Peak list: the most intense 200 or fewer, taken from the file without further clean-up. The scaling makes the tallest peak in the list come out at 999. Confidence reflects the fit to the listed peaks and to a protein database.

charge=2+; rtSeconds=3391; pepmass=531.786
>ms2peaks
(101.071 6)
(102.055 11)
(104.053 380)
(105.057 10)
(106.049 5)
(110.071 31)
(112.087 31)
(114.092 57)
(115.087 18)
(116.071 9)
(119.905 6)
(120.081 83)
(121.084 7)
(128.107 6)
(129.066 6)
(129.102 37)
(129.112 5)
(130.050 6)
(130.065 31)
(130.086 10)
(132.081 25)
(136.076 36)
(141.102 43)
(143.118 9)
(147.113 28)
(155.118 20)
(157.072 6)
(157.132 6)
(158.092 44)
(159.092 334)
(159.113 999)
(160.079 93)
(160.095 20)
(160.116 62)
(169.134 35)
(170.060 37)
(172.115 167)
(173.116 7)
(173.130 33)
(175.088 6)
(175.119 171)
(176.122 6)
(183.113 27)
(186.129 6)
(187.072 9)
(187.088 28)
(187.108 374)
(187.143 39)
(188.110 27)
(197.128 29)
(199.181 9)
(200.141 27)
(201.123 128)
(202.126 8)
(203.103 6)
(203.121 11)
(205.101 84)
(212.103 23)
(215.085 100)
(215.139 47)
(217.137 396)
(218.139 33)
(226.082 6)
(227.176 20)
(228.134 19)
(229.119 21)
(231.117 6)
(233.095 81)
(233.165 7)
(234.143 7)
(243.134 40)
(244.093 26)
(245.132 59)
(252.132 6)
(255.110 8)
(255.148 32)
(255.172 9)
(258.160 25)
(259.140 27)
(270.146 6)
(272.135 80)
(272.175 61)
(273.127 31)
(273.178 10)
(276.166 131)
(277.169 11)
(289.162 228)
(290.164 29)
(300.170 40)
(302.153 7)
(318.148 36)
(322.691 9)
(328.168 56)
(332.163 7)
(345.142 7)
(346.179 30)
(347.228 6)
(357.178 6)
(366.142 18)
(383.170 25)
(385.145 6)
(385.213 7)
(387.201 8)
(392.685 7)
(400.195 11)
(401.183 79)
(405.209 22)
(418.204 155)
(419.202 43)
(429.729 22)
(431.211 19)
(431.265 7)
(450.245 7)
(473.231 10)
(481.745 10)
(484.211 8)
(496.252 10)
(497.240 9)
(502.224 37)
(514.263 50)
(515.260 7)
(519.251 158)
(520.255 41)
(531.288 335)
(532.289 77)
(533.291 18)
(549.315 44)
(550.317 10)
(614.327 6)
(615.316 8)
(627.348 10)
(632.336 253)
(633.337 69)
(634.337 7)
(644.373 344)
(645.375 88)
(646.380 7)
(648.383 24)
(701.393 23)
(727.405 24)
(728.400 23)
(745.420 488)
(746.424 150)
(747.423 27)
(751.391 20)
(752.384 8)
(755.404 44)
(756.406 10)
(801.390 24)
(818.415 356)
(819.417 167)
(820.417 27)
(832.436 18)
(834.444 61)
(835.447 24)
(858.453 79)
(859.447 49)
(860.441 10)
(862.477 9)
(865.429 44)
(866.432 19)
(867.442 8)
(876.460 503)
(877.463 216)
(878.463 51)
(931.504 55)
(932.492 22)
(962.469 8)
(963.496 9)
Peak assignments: immonium E = 102.055, immonium M = 104.053, immonium M M+1 = 105.057, immonium R-NH3 = 112.087, immonium R = 129.112, y1-NH3 = 158.092, a2 = 159.113, a2 M+1 = 160.116, y1 = 175.119, y1 M+1 = 176.122, b2 = 187.108, internal TL-CO = 187.143, b2 M+1 = 188.110, internal TL-H2O = 197.128, internal LL-CO = 199.181, internal VM-CO = 203.121, internal MT-CO = 205.101, internal MT-H2O = 215.085, internal TL = 215.139, internal EN-H2O = 226.082, internal LL = 227.176, internal VM = 231.117, internal MT = 233.095, internal LE = 243.134, internal EN = 244.093, y2-NH3 = 272.135, y2 = 289.162, y2 M+1 = 290.164, b3 = 318.148, y5 2+ = 322.691, internal MTL-H2O = 328.168, internal VMT = 332.163, internal MTL = 346.179, internal LEN = 357.178, y3-H2O = 400.195, b4-H2O = 401.183, y3 = 418.204, y7-H2O 2+ = 429.729, b6-H2O = 627.348, y5 = 644.373, y5 M+1 = 645.375, y5 M+2 = 646.380, y6-H2O = 727.405, y6 = 745.420, y6 M+1 = 746.424, y6 M+2 = 747.423, y7-H2O = 858.453, y7 = 876.460, y7 M+1 = 877.463, y7 M+2 = 878.463
Proposed sequence: SVMTLLENR, near certain, 99%
Molecular formula: C44H79N13O15S; Calculated mass: 1061.5539 Da; Explained intensity: 53%; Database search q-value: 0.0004; Observed mass: 1061.557 Da

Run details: The sample analysed here came from Drosophila melanogaster. Digestion was done with trypsin. Precursors were fragmented using HCD; instrument: Q Exactive.